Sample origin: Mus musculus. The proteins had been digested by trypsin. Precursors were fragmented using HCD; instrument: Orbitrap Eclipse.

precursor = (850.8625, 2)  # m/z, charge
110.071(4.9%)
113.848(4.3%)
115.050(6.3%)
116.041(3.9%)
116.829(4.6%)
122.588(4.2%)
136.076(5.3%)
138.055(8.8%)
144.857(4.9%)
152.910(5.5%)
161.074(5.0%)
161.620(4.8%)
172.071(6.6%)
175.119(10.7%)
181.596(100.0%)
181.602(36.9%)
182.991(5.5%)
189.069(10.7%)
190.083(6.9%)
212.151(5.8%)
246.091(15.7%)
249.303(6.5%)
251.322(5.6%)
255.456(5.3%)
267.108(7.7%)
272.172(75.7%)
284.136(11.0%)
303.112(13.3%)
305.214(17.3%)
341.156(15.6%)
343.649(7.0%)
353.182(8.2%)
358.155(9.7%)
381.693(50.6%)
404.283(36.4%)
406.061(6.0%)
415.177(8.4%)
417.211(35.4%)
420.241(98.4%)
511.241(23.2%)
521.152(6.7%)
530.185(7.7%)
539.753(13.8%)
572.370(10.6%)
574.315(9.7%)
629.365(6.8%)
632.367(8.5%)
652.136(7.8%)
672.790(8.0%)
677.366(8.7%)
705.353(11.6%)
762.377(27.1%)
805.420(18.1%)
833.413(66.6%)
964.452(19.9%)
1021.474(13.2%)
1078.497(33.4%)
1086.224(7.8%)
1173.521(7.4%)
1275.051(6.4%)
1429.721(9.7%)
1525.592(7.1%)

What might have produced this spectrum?
1. (+304.21)-DPGMGAMGGMGGGMGGG: 99%

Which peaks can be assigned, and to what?
190.083: y3+; 420.241: b1+; 574.315: b3+; 705.353: b4+; 762.377: b5+; 833.413: b6+; 964.452: b7+; 1021.474: b8+; 1078.497: b9+; 115.050: y2-H2O+; 172.071: y3-H2O+; 303.112: y4-H2O+; 677.366: a4+; 805.420: a6+; 246.091: internal GMG; 305.214: whole tag

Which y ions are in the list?
y3.